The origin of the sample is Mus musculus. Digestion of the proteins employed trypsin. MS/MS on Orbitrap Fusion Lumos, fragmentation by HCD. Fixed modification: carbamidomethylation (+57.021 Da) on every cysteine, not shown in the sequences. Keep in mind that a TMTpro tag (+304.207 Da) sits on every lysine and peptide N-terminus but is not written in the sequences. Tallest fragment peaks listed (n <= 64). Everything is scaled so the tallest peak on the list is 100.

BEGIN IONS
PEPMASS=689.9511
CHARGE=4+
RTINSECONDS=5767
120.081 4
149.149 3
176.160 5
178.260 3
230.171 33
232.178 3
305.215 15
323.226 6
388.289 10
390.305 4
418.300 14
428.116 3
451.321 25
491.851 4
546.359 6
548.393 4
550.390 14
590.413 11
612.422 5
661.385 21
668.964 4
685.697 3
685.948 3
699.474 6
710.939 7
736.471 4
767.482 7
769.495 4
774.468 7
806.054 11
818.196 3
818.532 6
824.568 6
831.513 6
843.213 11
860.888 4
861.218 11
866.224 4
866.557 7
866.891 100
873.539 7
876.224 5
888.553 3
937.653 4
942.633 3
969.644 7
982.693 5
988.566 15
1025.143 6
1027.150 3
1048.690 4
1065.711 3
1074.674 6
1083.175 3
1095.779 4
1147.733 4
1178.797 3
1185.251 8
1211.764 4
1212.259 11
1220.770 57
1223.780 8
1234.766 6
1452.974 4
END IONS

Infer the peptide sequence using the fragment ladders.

The precursor appears at m/z 689.9511 with charge 4+; its neutral mass is 2755.775 Da.

Take water plus a proton (19.018) as the start and read the y series from the C-terminus:
y1 451.321: +432.303 = K(+304.21)
y2 550.390: +99.069 = V
y3 982.693: +432.303 = K(+304.21)
y4 1095.779: +113.086 = L/I
What remains between the final y ion and the whole peptide (MH+)? 1661.00 = an unread stretch

Here is the b series, read from the N-terminus and starting from a proton (1.007):
b1 418.300: +417.293 = L/I with the terminal +304.21
b2 546.359: +128.059 = Q
b3 661.385: +115.026 = D
b4 774.468: +113.083 = L/I
b5 873.539: +99.071 = V
b6 988.566: +115.027 = D

Across the two ladders, b 988.566 to the complement of y 1095.779: 673.44 = an unread stretch

Result: LQDLVD(673.44 Da)LKVK, incomplete where a mass is shown. L = Leu or Ile.

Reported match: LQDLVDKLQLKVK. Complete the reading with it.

673.44: K(tmtpro)LQ, 673.445 by calculation
The whole peptide comes to 2755.768 Da, against 2755.775 measured.

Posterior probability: 99%
Labelled peaks:
y1 451.321
b3 661.385
intact tag 305.215
b6 988.566
y2 550.390
b1 418.300
y7(3+) 590.413
b4 774.468
b5 873.539
b8(2+) 767.482
b7(2+) 710.939
y10(3+) 699.474
b9(2+) 831.513
b2 546.359
y3 982.693
y5(2+) 612.422
a1 390.305
y4 1095.779
b11(3+) 736.471
y3(2+) 491.851
y6(2+) 668.964
y4(2+) 548.393
b12(3+) 769.495
precursor-17(4+) 685.697
y8(2+) 942.633
precursor-17(4+) iso1 685.948